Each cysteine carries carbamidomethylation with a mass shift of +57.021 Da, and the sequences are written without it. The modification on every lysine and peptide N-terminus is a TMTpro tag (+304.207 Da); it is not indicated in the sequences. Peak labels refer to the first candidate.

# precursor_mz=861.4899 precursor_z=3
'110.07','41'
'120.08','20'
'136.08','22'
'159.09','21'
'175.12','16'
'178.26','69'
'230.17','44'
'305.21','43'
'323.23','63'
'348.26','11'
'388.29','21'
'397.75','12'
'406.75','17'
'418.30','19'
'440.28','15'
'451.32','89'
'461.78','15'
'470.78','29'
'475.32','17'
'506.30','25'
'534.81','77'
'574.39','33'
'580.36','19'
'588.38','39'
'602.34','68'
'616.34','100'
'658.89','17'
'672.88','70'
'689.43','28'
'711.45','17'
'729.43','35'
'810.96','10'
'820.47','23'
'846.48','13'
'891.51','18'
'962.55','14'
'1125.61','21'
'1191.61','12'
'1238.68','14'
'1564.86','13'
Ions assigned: 110.07 = immonium H, 136.08 = immonium Y, 305.21 = intact tag, 397.75 = b5-H2O^2, 406.75 = b5^2, 451.32 = y1, 461.78 = b6-H2O^2, 470.78 = b6^2, 475.32 = b2, 506.30 = b7^2, 534.81 = b8^2, 574.39 = b3, 588.38 = y2, 616.34 = b9^2, 672.88 = b10^2, 689.43 = y3, 711.45 = b4, 729.43 = b11^2, 810.96 = b12^2, 820.47 = y4, 846.48 = b13^2, 891.51 = y5, 962.55 = y6, 1125.61 = y7, 1238.68 = y8
Candidates, best first:
1. GLVHTQAGYLLYAAMTHK, 99%
Intensity explained: 66% | Bond coverage: 16 of 17 | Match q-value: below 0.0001 | Protein match: Acetyl-coenzyme A synthetase 2-like, mitochondrial (Acss1, Q99NB1) | Position in protein: 296-313 | Species: Mus musculus | Neutral mass: 2581.448 Da | Order taken from the database: G1-L2

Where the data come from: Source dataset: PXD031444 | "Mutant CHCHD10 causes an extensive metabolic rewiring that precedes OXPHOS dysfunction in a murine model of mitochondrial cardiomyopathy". In terms of species, the sample is from Mus musculus. Experimental condition: material: heart. Proteolytic enzyme: trypsin. Recorded with HCD fragmentation (instrument: Orbitrap Fusion Lumos).